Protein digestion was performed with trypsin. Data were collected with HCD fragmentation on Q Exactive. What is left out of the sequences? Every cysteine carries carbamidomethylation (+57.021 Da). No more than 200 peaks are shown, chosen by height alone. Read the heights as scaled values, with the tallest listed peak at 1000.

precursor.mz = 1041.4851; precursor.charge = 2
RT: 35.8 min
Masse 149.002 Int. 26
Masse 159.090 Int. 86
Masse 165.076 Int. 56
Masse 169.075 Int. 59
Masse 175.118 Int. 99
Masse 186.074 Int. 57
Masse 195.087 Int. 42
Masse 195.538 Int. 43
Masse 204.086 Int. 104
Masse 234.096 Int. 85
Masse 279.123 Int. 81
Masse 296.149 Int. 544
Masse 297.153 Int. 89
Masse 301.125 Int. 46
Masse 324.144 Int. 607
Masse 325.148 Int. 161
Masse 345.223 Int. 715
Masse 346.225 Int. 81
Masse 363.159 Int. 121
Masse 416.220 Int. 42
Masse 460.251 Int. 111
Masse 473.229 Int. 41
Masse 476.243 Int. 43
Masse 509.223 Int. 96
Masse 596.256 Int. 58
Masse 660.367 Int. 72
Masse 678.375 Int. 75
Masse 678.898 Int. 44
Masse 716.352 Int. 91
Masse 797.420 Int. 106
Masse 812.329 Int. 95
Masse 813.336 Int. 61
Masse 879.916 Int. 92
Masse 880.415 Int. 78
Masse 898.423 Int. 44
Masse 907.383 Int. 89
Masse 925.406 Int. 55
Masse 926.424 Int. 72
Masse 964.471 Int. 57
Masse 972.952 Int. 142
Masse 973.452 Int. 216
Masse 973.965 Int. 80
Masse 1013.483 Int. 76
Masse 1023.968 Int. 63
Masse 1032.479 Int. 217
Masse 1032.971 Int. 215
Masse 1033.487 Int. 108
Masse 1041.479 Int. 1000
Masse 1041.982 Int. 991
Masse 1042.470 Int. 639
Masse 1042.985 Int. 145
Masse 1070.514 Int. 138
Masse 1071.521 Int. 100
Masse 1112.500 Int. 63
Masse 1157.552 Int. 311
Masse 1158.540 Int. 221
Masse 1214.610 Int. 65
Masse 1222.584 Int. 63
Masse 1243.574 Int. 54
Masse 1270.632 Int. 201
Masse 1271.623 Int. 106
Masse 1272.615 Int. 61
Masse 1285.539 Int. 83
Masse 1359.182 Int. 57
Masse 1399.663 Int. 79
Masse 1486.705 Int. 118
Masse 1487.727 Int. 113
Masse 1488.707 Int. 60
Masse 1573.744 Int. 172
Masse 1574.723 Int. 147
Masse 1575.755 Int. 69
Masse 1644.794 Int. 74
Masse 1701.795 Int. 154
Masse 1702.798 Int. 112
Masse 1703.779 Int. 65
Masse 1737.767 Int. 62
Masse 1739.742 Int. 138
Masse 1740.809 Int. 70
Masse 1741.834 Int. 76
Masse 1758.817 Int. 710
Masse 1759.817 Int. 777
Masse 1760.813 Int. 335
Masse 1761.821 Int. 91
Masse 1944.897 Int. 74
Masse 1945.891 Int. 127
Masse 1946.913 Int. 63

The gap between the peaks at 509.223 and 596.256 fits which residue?
Subtraction gives 87.033, which matches the residue mass of serine (S) (87.032).

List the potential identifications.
{"HWGGASSEISGSEHTVDGIR": "high, 99%"}

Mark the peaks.
175.118 -> y1 | 345.223 -> y3 | 460.251 -> y4 | 660.367 -> y6 | 797.420 -> y7 | 1013.483 -> y9 | 1070.514 -> y10 | 1157.552 -> y11 | 1270.632 -> y12 | 1399.663 -> y13 | 1486.705 -> y14 | 1573.744 -> y15 | 1644.794 -> y16 | 1701.795 -> y17 | 1758.817 -> y18 | 879.916 -> y18^2 | 1944.897 -> y19 | 972.952 -> y19^2 | 324.144 -> b2 | 509.223 -> b5 | 596.256 -> b6 | 812.329 -> b8 | 925.406 -> b9 | 1285.539 -> b13 | 1740.809 -> y18-H2O | 363.159 -> b3-H2O | 296.149 -> a2 | 1032.479 -> prec-H2O^2 | 1041.479 -> prec^2 | 159.090 -> immonium W | 297.153 -> a2 M+1 | 325.148 -> b2 M+1 | 346.225 -> y3 M+1 | 813.336 -> b8 M+1 | 880.415 -> y18^2 M+1 | 973.452 -> y19^2 M+1 | 1032.971 -> prec-H2O^2 M+1 | 1041.982 -> prec^2 M+1 | 1071.521 -> y10 M+1 | 1702.798 -> y17 M+1 | 1759.817 -> y18 M+1 | 1760.813 -> y18 M+2 | 1761.821 -> y18 M+3 | 1945.891 -> y19 M+1

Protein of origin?
Carbonic anhydrase 6 (CA6, P23280), residues 113 to 132.

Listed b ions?
b2, b5, b6, b8, b9 and b13.

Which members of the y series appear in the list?
y1, y3, y4, y6, y7, y9, y10, y11, y12, y13, y14, y15, y16, y17, y18 and y19.